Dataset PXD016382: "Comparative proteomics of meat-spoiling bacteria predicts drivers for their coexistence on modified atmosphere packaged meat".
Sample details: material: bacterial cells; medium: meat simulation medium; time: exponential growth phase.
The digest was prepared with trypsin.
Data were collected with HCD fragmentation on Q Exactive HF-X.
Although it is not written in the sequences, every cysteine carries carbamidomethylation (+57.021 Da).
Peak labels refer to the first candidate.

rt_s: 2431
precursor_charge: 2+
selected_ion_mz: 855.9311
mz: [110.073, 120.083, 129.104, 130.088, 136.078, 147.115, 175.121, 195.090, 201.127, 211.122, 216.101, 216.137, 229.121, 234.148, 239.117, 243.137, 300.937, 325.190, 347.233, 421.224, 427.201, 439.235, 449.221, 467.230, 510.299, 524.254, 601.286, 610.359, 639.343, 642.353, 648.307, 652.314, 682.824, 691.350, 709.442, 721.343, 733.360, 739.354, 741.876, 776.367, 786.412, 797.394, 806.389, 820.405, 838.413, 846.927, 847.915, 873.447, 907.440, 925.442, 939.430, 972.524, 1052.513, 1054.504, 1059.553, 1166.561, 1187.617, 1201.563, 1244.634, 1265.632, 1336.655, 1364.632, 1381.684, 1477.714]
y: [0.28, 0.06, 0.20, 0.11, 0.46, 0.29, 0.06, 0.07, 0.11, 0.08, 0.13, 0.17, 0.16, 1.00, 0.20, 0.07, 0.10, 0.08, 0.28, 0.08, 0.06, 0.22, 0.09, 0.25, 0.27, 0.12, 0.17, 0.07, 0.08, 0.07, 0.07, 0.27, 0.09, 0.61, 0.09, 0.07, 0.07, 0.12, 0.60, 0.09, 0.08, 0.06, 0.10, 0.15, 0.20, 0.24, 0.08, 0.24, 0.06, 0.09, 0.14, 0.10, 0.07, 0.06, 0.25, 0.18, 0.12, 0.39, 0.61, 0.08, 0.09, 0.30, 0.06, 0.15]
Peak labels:
  110.07 immonium H
  120.08 immonium F
  129.10 y1-H2O
  130.09 y1-NH3
  136.08 immonium Y
  147.12 y1
  195.09 int. HG
  201.13 a2
  211.12 int. TH-CO
  216.14 y2-H2O
  229.12 b2
  234.15 y2
  239.12 int. TH
  347.23 y3
  439.24 a4
  449.22 b4-H2O
  467.23 b4
  510.30 y4
  524.25 b5
  601.29 b11++
  639.34 y5
  652.31 b6
  682.82 b12++
  691.35 y12++
  721.34 b7-H2O
  733.36 y13-NH3++
  739.35 b13++
  741.88 y13++
  786.41 y6
  797.39 y14-H2O++
  806.39 y14++
  820.41 b8-H2O
  838.41 b8
  846.93 p-H2O++
  873.45 y7
  907.44 b9-H2O
  925.44 b9
  972.52 y8
  1054.50 b10-H2O
  1059.55 y9
  1187.62 y10
  1201.56 b11
  1244.63 y11
  1364.63 b12
  1381.68 y12
  1477.71 b13
Putative IDs:
- VETHGQSVSFEYISK 0.99
PTMs: none; Calculated monoisotopic mass: 1709.8261 Da; Precursor error: +12.6 ppm; Backbone bonds with an ion: 14 of 14; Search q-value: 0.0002; Neutral mass: 1709.848 Da; Residues whose order the peaks leave open: none
Looks chimeric with: NTGTAVNLYQSGDVDR/2 at m/z 855.42, with y1 175.12, b2 216.10, y6 648.31, y7 776.37, y8 939.43, y9 1052.51, y10 1166.56, y11 1265.63